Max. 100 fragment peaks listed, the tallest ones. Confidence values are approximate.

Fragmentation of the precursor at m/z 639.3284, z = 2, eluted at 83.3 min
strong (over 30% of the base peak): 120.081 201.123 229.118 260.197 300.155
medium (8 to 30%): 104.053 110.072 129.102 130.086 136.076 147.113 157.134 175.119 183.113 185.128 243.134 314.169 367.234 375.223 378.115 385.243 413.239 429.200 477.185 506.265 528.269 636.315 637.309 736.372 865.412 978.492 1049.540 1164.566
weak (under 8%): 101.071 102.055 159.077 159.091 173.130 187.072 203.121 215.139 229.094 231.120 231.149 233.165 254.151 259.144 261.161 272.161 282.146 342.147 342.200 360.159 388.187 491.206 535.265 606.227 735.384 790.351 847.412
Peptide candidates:
#1 IDALEVMMDIK (confidence 0.99)
Theoretical neutral mass: 1276.6407 Da
Error: +1.2 ppm
Cleavages seen: 10 of 10
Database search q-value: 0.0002
Protein match: C-type lectin domain-containing protein (DPMN_100949, A0A9D4LK64)
Species: Dreissena polymorpha
Residues whose order the peaks leave open: none
Fragment annotation:
y1 +K 147.113
y2 +I 260.197
y3 +D 375.223
y4 +M 506.265
y5 +M 637.309
y6 +V 736.372
y7 +E 865.412
y8 +L 978.492
y9 +A 1049.540
y10 +D 1164.566
b2 +ID 229.118
b3 +A 300.155
b4 +L 413.239
y1-18 129.102
y1-17 130.086
y7-18 847.412
b3-18 282.146
a2 201.123
a3 272.161
a4 385.243
int AL-28 157.134
int DA-28 159.077
int AL 185.128
int DA 187.072
int LE-28 215.139
int LE 243.134
int ALE 314.169
int EVM-18 342.147
int LEV 342.200
int EVM 360.159
int MMD 378.115
int DALE 429.200
int VMMD 477.185
immonium E 102.055
immonium M 104.053

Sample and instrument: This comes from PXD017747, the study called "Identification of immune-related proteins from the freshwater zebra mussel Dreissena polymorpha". Sample: Dreissena polymorpha. Proteolysis: trypsin. Mass spectrometer: Q Exactive HF.